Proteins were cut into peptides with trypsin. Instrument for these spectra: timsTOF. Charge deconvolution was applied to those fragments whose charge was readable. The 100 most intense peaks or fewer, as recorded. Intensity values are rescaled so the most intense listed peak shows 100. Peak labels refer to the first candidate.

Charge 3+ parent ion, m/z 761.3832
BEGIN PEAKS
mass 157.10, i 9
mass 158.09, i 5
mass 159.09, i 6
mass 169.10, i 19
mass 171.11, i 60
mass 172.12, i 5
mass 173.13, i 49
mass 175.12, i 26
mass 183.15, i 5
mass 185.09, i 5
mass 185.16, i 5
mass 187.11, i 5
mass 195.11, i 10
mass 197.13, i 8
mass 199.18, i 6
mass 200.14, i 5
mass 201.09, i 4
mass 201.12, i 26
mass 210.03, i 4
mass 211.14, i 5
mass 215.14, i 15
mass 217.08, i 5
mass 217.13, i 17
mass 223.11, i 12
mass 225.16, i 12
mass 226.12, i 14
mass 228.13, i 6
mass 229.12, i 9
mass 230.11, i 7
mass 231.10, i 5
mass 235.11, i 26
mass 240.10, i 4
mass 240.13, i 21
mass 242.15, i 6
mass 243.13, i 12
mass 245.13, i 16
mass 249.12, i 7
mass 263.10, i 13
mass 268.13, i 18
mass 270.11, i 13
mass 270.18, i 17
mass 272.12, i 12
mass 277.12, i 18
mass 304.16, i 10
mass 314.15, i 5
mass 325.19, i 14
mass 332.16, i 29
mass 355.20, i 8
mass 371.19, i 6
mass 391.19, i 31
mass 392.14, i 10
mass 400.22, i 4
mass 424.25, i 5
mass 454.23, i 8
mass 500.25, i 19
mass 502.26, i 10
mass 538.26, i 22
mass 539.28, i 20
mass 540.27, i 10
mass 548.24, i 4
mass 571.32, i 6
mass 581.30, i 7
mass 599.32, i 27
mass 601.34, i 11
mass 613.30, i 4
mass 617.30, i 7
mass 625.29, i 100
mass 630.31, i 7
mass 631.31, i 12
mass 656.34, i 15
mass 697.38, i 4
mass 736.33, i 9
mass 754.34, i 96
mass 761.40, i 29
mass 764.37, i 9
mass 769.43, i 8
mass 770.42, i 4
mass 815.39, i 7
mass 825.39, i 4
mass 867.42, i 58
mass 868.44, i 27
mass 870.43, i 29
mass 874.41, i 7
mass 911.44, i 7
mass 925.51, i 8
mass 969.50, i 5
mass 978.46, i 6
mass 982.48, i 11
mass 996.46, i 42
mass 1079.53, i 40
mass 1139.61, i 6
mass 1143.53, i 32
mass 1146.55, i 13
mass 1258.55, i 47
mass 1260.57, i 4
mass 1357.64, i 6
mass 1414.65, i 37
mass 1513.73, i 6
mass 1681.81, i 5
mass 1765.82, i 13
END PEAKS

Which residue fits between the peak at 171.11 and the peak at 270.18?
The spacing of 99.07 matches valine (V), whose residue mass is 99.07.

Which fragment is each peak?
157.10: internal VG | 158.09: y1-NH3 | 169.10: internal PA | 171.11: b2 | 172.12: b2 iso1 | 175.12: y1 | 185.09: internal SP | 197.13: internal VP | 215.14: internal EL-CO | 217.08: internal ES | 217.13: internal PF-CO | 228.13: internal AVG | 235.11: internal FS | 243.13: internal EL | 245.13: internal PF | 249.12: internal FE-CO | 263.10: internal DF | 270.18: b3 | 272.12: internal GVD | 277.12: internal FE | 304.16: y2 | 314.15: internal PFS-H2O | 325.19: internal PAVG | 332.16: internal PFS | 355.20: internal SPAV | 371.19: internal VGVD | 391.19: y3 | 392.14: internal DFE | 424.25: internal PAVGV | 500.25: internal PFSPA | 538.26: y4 | 539.28: internal PAVGVD | 599.32: internal PFSPAV | 601.34: b6 | 625.29: y5 | 736.33: y6-H2O | 754.34: y6 | 769.43: b8 | 867.42: y7 | 925.51: b10 | 978.46: y8-H2O | 996.46: y8 | 1139.61: b12 | 1143.53: y9 | 1258.55: y10 | 1357.64: y11 | 1414.65: y12 | 1513.73: y13 | 1681.81: y15

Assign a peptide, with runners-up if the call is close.
VAVPFSPAVGVDFELESFSER (confidence 99%)

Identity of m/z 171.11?
That's b2 at m/z 171.11, in other words the first 2 residues (VA), charge 1+.

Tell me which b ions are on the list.
b2, b3, b6, b8, b10 and b12.

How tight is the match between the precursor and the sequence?
Calculated m/z 761.3828 implies an error of +0.5 ppm.